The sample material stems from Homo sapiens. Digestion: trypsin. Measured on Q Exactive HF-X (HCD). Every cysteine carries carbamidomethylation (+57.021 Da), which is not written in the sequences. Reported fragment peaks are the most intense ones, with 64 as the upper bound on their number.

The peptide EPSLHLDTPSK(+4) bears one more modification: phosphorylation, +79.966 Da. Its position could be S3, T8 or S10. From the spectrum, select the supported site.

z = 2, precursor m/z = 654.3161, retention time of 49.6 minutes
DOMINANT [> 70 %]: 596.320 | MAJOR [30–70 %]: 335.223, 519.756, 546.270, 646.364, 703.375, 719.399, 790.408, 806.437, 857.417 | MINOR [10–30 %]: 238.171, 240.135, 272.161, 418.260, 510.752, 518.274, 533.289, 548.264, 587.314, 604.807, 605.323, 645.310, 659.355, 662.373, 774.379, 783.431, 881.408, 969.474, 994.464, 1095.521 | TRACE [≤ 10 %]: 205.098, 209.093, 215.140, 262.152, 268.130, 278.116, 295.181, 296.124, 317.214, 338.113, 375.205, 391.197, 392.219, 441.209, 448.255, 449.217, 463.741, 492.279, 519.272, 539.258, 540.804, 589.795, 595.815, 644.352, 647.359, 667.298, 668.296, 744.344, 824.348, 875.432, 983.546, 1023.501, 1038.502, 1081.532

Checked against y2+ at 238.171 and y3+ at 335.223: T8 fits, no fit for S10. With the modification on T8 there is a fit to y7++ at 441.209, y6+ at 744.344 and y7+ at 881.408; with it on S3 there is not. T8 is the modified position, so the peptide reads EPSLHLDT(ph)PSK(+4).

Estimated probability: 0.99
Identified fragments:
b2-H2O+	209.093
y2+	238.171
b3-H2O+	296.124
y3-H2O+	317.214
y3+	335.223
y7-H3PO4++	392.219
y4-H3PO4+	418.260
y7++	441.209
y9-H3PO4++	492.279
y5-H3PO4+	533.289
y10-H3PO4++	540.804
b5-H2O+	546.270
y10++	589.795
prec-H3PO4++	605.323
prec-H2O++	645.310
y6-H3PO4+	646.364
b6-H2O+	659.355
y6+	744.344
b7-H2O+	774.379
y7-H3PO4+	783.431
b8-H3PO4+	875.432
y7+	881.408
y9-H3PO4+	983.546
y9+	1081.532